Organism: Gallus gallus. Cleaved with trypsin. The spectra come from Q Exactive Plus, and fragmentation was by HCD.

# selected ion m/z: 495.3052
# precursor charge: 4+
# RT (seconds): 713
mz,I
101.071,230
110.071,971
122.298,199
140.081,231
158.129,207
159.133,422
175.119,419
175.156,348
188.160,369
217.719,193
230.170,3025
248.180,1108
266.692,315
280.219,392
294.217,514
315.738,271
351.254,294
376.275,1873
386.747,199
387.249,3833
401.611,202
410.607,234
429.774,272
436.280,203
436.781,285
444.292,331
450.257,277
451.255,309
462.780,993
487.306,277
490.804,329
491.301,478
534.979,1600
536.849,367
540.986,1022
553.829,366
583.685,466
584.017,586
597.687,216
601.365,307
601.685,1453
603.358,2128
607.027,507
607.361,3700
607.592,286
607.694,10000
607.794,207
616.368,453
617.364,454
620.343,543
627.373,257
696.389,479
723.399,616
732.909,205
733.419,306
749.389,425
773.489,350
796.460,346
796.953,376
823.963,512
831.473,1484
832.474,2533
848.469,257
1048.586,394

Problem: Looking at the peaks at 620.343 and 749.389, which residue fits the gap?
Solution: The separation is 129.046, consistent with glutamate (E) at residue mass 129.043.

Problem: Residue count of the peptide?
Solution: The peptide has 9 residues.

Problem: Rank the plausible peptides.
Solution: {"[TMT6plex]-K[TMT6plex]ADVK[TMT6plex]EEDK[TMT6plex]": 0.99}

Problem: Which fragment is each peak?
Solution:
| m/z | ion |
|---|---|
| 230.170 | intact tag |
| 294.217 | b1^2 |
| 376.275 | y1 |
| 387.249 | b3^2 |
| 410.607 | b5^3 |
| 436.781 | b4^2 |
| 490.804 | parent-H2O^4 |
| 491.301 | y2 |
| 534.979 | b8^3 |
| 553.829 | y5^2 |
| 603.358 | y6^2 |
| 620.343 | y3 |
| 696.389 | y8^2 |
| 749.389 | y4 |
| 773.489 | b3 |